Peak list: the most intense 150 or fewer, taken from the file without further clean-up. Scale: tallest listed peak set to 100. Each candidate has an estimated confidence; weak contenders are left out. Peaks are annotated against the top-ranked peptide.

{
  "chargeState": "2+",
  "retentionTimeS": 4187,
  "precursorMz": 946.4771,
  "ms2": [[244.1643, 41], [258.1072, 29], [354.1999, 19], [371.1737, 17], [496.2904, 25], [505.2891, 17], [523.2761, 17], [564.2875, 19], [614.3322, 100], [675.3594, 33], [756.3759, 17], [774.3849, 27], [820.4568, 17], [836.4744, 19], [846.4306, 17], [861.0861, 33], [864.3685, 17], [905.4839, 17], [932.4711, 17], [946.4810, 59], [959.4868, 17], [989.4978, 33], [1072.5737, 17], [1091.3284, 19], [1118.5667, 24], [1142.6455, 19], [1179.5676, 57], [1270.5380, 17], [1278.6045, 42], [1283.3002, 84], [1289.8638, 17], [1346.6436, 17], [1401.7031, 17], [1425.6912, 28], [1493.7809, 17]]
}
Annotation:
| m/z | ion |
|---|---|
| 614.3322 | y5 |
| 1179.5676 | b10 |
| 1278.6045 | b11 |
| 244.1643 | y2 |
| 989.4978 | y8 |
| 774.3849 | b7 |
| 1118.5667 | y9 |
| 371.1737 | internal PC[Carbamidomethyl]I |
| 756.3759 | b7-H2O |
| 1346.6436 | y11 |
Sequence: SPITFEVEEFVPC[Carbamidomethyl]IPK
Match probability: 0.90
Modifications: carbamidomethylation on C13; Formula: C88H134N18O26S; Calculated mass: 1890.9437 Da; Matched intensity: 38%; Backbone bonds with an ion: 6 of 15; Protein match: Dedicator of cytokinesis protein 9 (Dock9, Q8BIK4); Protein positions: 625-640; Organism: Mus musculus; Residues whose order the peaks leave open: S1-F5, E6-V7, E9-F10, P12-I14, P15-K16

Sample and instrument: Organism of origin: Mus musculus. Experimental condition: time: adult. The peptides result from digestion with trypsin. Mass spectrometer: TripleTOF 5600.